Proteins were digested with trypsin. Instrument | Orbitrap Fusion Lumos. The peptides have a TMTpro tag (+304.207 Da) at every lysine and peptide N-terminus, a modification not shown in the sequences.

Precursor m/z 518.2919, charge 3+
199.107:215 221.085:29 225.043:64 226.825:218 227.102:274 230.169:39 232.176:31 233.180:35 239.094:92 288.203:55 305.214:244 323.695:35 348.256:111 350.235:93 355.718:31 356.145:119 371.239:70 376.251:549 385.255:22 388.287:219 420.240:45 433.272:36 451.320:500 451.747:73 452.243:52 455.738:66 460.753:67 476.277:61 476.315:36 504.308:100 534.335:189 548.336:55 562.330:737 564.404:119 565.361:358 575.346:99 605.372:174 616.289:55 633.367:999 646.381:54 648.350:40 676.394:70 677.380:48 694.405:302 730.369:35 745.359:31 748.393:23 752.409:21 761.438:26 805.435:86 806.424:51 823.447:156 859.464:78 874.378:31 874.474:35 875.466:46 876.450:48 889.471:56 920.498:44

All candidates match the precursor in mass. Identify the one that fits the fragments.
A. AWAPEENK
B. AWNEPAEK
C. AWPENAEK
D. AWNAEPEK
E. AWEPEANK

A fits best. Matched fragment ions of the b and y series: 10 for A, 3 for B, 3 for C, 4 for D and 4 for E.

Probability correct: 99%
Assignments:
633.37 b(3)
562.33 b(2)
376.25 b(1)
451.32 y(1)
565.36 y(2)
694.41 y(3)
227.10 int. PE
305.21 cleaved tag
199.11 int. PE-CO
534.34 a(2)
605.37 a(3)
823.45 y(4)
356.15 int. PEE
348.26 a(1)
805.44 y(4)-H2O
859.46 b(5)
451.75 y(5)-H2O²⁺
676.39 y(3)-H2O
460.75 y(5)²⁺
548.34 y(2)-NH3
452.24 y(5)-NH3²⁺
806.42 y(4)-NH3
677.38 y(3)-NH3
920.50 y(5)